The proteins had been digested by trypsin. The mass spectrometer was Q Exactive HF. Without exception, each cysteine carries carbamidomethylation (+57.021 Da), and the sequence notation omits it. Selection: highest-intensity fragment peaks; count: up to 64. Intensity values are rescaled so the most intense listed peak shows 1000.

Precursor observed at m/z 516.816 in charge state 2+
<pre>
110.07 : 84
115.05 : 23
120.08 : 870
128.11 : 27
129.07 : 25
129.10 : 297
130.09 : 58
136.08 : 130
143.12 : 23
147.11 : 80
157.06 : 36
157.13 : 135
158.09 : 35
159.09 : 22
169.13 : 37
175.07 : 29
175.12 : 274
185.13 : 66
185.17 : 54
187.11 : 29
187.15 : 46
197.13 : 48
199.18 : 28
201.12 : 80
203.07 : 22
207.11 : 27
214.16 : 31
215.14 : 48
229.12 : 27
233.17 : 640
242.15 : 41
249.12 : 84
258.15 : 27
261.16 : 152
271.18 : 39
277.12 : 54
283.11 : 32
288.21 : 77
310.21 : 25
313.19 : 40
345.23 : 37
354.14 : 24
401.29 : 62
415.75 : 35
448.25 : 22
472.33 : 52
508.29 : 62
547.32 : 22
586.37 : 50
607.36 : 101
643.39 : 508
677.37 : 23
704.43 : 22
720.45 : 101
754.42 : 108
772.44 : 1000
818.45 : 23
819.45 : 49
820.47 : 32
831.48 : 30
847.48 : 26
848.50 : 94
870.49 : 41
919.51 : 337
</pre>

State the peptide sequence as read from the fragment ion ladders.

The precursor ion (m/z 516.816, charge 2+) has a neutral mass of 1031.617 Da.

Series: y; read from: C-terminus; start: water plus a proton (19.018):
y1 175.12: +156.10 = R
y2 288.21: +113.09 = L/I
y3 345.23: +57.02 = G
y4 508.29: +163.06 = Y
y5 607.36: +99.07 = V
y6 720.45: +113.09 = L/I
y7 848.50: +128.05 = Q
From the last y ion up to MH+: 184.12 = a gap that could be A + L/I

b ions in order from the N-terminus, measured from a proton (1.007):
b2 185.13: +184.12 = a gap that could be A + L/I
b3 313.19: +128.06 = Q

Combined: {184.12}QLVYGLR. These steps give only the mass of each gap. Each L may be isoleucine.

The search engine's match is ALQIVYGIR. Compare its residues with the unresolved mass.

184.12: AL, 184.121 by calculation
The whole peptide comes to 1031.613 Da, against 1031.617 measured.

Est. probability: 0.99
Identified fragments: 175.12 [y1]; 157.13 [a2]; 136.08 [Imm-Y]; 607.36 [y5]; 720.45 [y6]; 848.50 [y7]; 288.21 [y2]; 185.13 [b2]; 508.29 [y4]; 313.19 [b3]; 271.18 [y2-NH3]; 345.23 [y3]; 158.09 [y1-NH3]; 831.48 [y7-NH3]